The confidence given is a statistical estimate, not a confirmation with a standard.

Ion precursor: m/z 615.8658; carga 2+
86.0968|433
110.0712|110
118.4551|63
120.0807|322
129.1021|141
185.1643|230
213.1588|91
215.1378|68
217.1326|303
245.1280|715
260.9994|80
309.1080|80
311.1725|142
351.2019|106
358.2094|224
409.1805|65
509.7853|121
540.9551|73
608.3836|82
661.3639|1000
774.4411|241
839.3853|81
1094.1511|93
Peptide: LVPFIPNVFGK, 0.90
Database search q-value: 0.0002
From protein: DNA-binding protein (BKM63_19835, A0A1J7BNE7)
Organism: Flavobacterium johnsoniae
Observed mass: 1229.717 Da
Order not fixed by the main ion series: L1-V2, P3-F4, P6-V8, F9-K11
Peaks accounted for:
351.2019 → y3 +FGK
661.3639 → y6 +PNV
774.4411 → y7 +I
509.7853 → y9++ +PF
213.1588 → b2 +LV
129.1021 → y1-H2O
185.1643 → a2
217.1326 → internal PF-CO
245.1280 → internal PF
311.1725 → internal PNV
358.2094 → internal PFI
86.0968 → L/I immonium
120.0807 → F immonium

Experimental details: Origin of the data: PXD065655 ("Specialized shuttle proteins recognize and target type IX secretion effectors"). The sample derives from Flavobacterium johnsoniae. Recorded for this sample: strain: CJ1827 (streptomycin-resistant derivative of ATCC 17061); material: cell lysate; medium: Casitone Yeast Extract (CYE); extract: anti-GFP co-immunoprecipitation after DSSO cross-linking. Digestion enzyme: trypsin. The peptides were measured on Q Exactive Plus. Charge deconvolution was applied to those fragments whose charge was readable.